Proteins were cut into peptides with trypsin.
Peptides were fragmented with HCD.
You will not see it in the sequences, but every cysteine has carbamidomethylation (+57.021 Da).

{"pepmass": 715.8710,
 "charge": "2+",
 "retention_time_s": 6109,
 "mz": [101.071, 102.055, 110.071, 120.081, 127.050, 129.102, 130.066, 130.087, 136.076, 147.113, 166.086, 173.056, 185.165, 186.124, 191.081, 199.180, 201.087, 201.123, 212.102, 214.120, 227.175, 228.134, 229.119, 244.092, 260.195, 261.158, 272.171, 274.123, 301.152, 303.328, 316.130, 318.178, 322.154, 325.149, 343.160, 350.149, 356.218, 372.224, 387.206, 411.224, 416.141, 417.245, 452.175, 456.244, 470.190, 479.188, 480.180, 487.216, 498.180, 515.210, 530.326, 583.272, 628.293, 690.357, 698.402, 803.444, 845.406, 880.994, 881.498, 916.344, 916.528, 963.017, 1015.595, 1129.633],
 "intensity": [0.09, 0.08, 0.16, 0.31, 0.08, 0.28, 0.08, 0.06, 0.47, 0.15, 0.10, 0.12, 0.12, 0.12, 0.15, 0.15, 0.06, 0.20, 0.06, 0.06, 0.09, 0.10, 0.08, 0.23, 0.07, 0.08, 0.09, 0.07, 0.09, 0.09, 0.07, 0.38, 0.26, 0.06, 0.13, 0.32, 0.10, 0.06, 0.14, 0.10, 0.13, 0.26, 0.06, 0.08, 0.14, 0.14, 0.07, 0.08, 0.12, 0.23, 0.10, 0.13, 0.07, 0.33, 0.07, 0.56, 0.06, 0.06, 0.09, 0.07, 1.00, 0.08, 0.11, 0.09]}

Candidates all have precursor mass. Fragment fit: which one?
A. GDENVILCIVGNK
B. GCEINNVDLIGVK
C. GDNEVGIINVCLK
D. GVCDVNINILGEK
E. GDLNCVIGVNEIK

Selected: A, GDENVILCIVGNK. Counting the matched b and y ions gives 14 for A, 1 for B, 7 for C, 1 for D and 3 for E.

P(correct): 99%
Marked peaks:
- y8, 916.528
- y7, 803.444
- y3, 318.178
- y6, 690.357
- y1-H2O, 129.102
- y4, 417.245
- int. EN, 244.092
- b5, 515.210
- y1, 147.113
- int. IL-CO, 199.180
- int. ILC, 387.206
- b4, 416.141
- int. ENV, 343.160
- b2, 173.056
- b5-NH3, 498.180
- int. NV-CO, 186.124
- y9, 1015.595
- y5, 530.326
- int. IL, 227.175
- y3-NH3, 301.152
- y10, 1129.633
- a5, 487.216
- Imm-E, 102.055
- y2, 261.158
- int. ENVI, 456.244
- int. LC, 274.123
- b6, 628.293
- int. NV, 214.120
- y1-NH3, 130.087
- int. ENV-H2O, 325.149